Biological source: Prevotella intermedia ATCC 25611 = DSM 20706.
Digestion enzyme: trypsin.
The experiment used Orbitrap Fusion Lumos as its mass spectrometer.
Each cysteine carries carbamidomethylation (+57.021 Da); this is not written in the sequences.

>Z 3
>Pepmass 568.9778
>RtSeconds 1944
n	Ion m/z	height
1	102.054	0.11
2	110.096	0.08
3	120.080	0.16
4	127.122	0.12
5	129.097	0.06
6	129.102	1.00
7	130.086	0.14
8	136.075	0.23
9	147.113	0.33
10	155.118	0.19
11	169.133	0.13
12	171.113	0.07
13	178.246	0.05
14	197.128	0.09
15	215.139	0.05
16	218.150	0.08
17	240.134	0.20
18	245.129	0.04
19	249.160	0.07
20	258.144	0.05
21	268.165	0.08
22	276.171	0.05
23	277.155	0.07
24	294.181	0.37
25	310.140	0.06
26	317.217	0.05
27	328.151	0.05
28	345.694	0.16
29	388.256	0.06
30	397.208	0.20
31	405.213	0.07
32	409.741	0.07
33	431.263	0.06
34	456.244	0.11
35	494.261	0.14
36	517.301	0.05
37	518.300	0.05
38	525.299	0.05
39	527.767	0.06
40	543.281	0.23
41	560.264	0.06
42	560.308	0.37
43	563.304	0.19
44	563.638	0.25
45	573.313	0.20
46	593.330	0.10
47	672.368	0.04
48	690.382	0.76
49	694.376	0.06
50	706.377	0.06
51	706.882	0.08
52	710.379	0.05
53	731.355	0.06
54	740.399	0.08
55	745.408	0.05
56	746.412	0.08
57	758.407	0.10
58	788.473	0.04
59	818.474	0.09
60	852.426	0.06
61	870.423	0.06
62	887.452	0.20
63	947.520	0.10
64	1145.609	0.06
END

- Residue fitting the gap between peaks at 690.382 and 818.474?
  With a residue mass of 128.095, lysine (K) matches the gap of 128.092.

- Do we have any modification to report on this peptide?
  Yes. Reportable: an acetaldehyde adduct on the N-terminus.

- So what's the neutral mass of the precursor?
  With 1.00728 as the proton mass, (m/z − 1.00728) × 3 = 1703.912 Da.

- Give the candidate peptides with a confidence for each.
  #1 [Delta:H(2)C(2)]-KYLEPTEKPVAEFK - 90%

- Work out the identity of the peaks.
  147.113 (y1); 294.181 (y2); 494.261 (y4); 593.330 (y5); 690.382 (y6); 345.694 (y6^2); 818.474 (y7); 409.741 (y7^2); 947.520 (y8); 1145.609 (y10); 573.313 (y10^2); 694.376 (y12^2); 155.118 (b1); 431.263 (b3); 560.308 (b4); 758.407 (b6); 887.452 (b7); 706.377 (b12^2); 129.102 (y1-H2O); 130.086 (y1-NH3); 276.171 (y2-H2O); 277.155 (y2-NH3); 405.213 (y3-H2O); 672.368 (y6-H2O); 543.281 (b4-NH3); 740.399 (b6-H2O); 870.423 (b7-NH3); 127.122 (a1); 563.304 (parent-NH3^3); 169.133 (int. PV-CO); 171.113 (int. VA); 197.128 (int. PV); 240.134 (int. EK-H2O); 258.144 (int. EK); 268.165 (int. PVA); 310.140 (int. EPT-H2O); 328.151 (int. EPT); 397.208 (int. PVAE); 456.244 (int. PTEK); 102.054 (E immonium); 120.080 (F immonium); 136.075 (Y immonium); 563.638 (parent-NH3^3+i); 706.882 (b12^2+i)

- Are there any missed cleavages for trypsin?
  1 skipped, after K1.

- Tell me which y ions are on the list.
  y1, y2, y4, y5, y6, y7, y8, y10 and y12.

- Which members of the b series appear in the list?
  b1, b3, b4, b6, b7 and b12.